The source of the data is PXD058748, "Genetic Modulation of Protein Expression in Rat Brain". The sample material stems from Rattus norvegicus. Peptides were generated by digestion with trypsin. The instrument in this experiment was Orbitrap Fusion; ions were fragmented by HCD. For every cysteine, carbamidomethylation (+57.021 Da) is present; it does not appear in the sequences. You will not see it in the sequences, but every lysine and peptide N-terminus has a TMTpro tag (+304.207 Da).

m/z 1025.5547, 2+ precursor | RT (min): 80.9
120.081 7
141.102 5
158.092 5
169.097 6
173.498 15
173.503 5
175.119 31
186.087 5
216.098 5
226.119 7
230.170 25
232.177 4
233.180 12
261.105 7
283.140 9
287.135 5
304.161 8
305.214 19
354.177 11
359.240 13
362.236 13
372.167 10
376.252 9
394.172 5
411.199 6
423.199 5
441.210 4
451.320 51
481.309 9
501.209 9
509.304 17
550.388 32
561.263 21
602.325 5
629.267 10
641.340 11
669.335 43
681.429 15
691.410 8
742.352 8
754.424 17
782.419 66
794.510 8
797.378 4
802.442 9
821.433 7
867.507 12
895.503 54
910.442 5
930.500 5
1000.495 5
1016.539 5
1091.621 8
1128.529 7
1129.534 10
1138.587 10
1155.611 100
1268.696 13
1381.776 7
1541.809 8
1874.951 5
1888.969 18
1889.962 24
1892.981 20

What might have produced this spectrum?
1. GFCLIPQQSINEAIR - 99%

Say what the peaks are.
175.119 y1, 359.240 y3, 602.325 y5, 802.442 y7, 930.500 y8, 1155.611 y10, 1268.696 y11, 1381.776 y12, 1541.809 y13, 362.236 b1, 509.304 b2, 669.335 b3, 782.419 b4, 895.503 b5, 158.092 y1-NH3, 1138.587 y10-NH3, 481.309 a2, 641.340 a3, 754.424 a4, 867.507 a5, 216.098 int(QS), 226.119 int(PQ), 354.177 int(PQQ), 441.210 int(PQQS), 120.081 F immonium, 305.214 cleaved tag